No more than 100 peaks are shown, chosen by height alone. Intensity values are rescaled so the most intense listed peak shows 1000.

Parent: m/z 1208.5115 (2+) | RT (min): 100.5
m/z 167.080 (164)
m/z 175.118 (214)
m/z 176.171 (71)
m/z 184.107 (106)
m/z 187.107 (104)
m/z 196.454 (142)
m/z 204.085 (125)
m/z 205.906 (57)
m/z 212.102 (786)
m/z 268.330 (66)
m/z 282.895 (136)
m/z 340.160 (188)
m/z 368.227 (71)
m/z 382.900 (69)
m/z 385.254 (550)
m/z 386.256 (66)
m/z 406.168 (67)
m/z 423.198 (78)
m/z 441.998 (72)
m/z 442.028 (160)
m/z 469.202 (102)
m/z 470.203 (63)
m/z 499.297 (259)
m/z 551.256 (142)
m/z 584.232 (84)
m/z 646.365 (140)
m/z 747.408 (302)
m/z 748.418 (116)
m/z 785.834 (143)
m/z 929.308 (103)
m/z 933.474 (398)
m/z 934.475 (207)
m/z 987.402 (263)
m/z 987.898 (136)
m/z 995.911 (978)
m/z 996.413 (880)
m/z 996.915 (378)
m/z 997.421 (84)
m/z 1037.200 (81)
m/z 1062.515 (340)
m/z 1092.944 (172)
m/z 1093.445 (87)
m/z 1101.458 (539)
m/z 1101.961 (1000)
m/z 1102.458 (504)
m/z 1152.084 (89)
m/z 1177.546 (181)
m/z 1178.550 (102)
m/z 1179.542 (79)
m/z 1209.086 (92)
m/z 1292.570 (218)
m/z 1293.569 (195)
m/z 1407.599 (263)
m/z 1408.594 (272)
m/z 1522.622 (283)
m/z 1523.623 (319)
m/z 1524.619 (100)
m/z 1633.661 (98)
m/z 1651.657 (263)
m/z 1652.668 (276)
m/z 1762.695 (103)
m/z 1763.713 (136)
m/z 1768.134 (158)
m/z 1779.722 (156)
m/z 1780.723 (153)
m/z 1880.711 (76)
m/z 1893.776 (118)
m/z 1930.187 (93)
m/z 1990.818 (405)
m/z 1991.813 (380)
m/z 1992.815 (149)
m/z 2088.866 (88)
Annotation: 175.118 (y1), 184.107 (internal PN-28), 187.107 (a2), 212.102 (internal PN), 340.160 (internal PNQ), 368.227 (y3-17), 385.254 (y3), 386.256 (y3 isotope), 423.198 (internal PNPN), 469.202 (internal PNQE), 470.203 (internal PNQE isotope), 499.297 (y4), 551.256 (internal PNPNQ), 584.232 (internal PNQED), 646.365 (y5), 747.408 (y6), 748.418 (y6 isotope), 933.474 (y8), 934.475 (y8 isotope), 987.402 (y17-17^2+), 987.898 (y17-17^2+ isotope), 995.911 (y17^2+), 996.413 (y17^2+ isotope), 996.915 (y17^2+ 2nd isotope), 997.421 (y17^2+ 3rd isotope), 1062.515 (y9), 1092.944 (y19-17^2+), 1093.445 (y19-17^2+ isotope), 1101.458 (y19^2+), 1101.961 (y19^2+ isotope), 1102.458 (y19^2+ 2nd isotope), 1177.546 (y10), 1178.550 (y10 isotope), 1292.570 (y11), 1293.569 (y11 isotope), 1407.599 (y12), 1408.594 (y12 isotope), 1522.622 (y13), 1523.623 (y13 isotope), 1524.619 (y13 2nd isotope), 1633.661 (y14-18), 1651.657 (y14), 1652.668 (y14 isotope), 1762.695 (y15-17), 1763.713 (y15-17 isotope), 1779.722 (y15), 1780.723 (y15 isotope), 1893.776 (y16), 1990.818 (y17), 1991.813 (y17 isotope), 1992.815 (y17 2nd isotope)
Possible peptides: {"DVPNPNQEDDDDEGETFNPLR": "99%"}
Modifications: none | Monoisotopic mass: 2415.0099 Da | Error: -0.6 ppm | Intensity explained: 86% | Bonds covered: 16 of 20 | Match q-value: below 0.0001 | Taxon: Sparus aurata | Order taken from the database: D1-V2, P3-N4, G14-E15, P19-L20

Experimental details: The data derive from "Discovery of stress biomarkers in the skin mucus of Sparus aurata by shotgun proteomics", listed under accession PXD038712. Biological source: Sparus aurata. Experimental condition: material: skin mucus; treatment: hypoxia. Digestion: trypsin. Note that the instrument was Q Exactive.